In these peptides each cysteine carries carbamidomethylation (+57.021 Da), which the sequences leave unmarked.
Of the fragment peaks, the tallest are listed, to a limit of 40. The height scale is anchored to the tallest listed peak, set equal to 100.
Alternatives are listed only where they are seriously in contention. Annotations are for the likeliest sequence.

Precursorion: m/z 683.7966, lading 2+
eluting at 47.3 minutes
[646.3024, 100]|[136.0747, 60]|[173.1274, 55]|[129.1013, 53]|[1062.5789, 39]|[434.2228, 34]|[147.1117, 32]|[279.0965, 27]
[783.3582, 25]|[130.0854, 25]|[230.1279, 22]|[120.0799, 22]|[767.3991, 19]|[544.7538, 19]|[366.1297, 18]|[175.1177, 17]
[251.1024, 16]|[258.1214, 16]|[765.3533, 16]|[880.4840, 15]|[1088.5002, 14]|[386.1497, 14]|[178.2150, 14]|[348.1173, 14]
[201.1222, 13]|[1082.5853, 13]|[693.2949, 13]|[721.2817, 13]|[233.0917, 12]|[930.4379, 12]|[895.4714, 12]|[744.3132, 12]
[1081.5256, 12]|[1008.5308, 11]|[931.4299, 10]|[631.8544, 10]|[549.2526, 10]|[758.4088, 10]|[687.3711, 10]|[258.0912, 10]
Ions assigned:
y1 +K 147.1117
y4 +TGE 434.2228
y5 +D 549.2526
y6 +P 646.3024
y7 +H 783.3582
y8 +F 930.4379
y10 +SA 1088.5002
y10++ 544.7538
b2 +YD 279.0965
b3 +S 366.1297
b6 +AFH 721.2817
y1-H2O 129.1013
y1-NH3 130.0854
y7-H2O 765.3533
b3-H2O 348.1173
a2 251.1024
a6 693.2949
imm F 120.0799
imm Y 136.0747
ID: YDSAFHPDTGEK (near certain, 99%)
Mods: none; Formula: C60H83N15O22; Calculated monoisotopic mass: 1365.5837 Da; Mass error: -3.7 ppm; Matched intensity: 60%; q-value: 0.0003; Neutral mass: 1365.579 Da; Specificity: one end was not made by the enzyme; Order not shown by the fragments: Y1-D2, T9-E11

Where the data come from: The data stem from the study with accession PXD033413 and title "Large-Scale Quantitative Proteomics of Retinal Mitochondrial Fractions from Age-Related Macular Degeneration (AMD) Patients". Material from Homo sapiens was analysed. Experimental condition: material: retinal pigment epithelium, organelle-enriched fraction; clinical group: early AMD (Minnesota Grading System stage 2). Protease for the digest: trypsin. Instrument used: Orbitrap Fusion Lumos.